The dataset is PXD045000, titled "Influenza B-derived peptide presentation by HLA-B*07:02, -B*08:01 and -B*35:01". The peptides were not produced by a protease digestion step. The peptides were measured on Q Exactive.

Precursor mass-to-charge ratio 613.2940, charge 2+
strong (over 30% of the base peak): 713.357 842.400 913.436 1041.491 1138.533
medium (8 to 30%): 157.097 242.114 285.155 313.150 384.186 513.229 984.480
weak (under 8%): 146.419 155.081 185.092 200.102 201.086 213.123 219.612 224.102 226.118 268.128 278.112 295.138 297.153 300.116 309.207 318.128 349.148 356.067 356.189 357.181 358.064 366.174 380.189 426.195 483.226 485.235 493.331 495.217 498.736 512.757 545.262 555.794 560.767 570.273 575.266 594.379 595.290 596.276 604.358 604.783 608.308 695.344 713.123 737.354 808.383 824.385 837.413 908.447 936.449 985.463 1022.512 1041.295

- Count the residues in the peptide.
  A total of 13 residues.

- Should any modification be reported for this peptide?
  No.

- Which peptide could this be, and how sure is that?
  SPGAAEPARAPDS [confident]

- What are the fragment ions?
  713.357: y7, 913.436: y9, 1041.491: y11, 1138.533: y12, 842.400: y8, 313.150: b4, 242.114: b3, 157.097: a2, 984.480: y10, 513.229: b6, 285.155: a4, 384.186: b5, 185.092: b2, 824.385: y8-H2O, 366.174: b5-H2O, 226.118: internal-PGA, 495.217: b6-H2O, 297.153: internal-PGAA, 295.138: b4-H2O, 426.195: internal-PGAAE, 560.767: b12 2+, 224.102: b3-H2O, 485.235: a6, 695.344: y7-H2O, 604.783: precursor-NH3 2+, 908.447: b10, 318.128: y3, 356.189: a5, 545.262: y5, 201.086: internal-AE, 837.413: b9, 155.081: internal-PG, 300.116: y3-H2O, 200.102: internal-GAA, 357.181: y7 2+

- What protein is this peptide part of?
  H/ACA ribonucleoprotein complex non-core subunit NAF1 (NAF1, Q96HR8), residues 98 to 110.